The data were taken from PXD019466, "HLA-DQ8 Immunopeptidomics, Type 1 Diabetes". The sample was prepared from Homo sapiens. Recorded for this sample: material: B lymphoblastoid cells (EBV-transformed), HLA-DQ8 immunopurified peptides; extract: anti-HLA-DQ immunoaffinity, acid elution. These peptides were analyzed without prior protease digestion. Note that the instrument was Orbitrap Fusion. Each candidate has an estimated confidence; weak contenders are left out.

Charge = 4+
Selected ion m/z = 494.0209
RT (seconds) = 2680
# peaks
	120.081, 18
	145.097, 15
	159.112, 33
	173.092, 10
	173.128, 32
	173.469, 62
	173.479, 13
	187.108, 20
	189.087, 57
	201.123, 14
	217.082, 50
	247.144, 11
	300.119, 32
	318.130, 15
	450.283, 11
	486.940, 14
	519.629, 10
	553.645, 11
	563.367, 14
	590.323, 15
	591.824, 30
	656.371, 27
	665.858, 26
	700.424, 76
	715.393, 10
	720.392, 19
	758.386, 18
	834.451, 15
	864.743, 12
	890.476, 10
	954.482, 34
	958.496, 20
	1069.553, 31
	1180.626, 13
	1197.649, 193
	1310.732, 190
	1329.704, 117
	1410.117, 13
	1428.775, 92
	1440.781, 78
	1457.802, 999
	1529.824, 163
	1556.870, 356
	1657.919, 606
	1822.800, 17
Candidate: VSETVFLPREDHLFRK
Est. probability: 99%
Share of listed intensity explained: 79%
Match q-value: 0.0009
Protein match: HLA class II histocompatibility antigen, DR alpha chain (HLA-DRA, P01903)
Residues: 157-172
Assignments:
F immonium	120.081
a2	159.112
int. TV-CO	173.128
b2	187.108
int. SE-CO	189.087
int. TV	201.123
int. SE	217.082
int. VF	247.144
int. SET-H2O	300.119
int. SET	318.130
y3	450.283
y12+++	519.629
y4	563.367
y9-H2O++	590.323
y5	700.424
y11-H2O++	720.392
y9-NH3	1180.626
y9	1197.649
y10	1310.732
y11-NH3	1440.781
y11	1457.802
y12	1556.870
y13	1657.919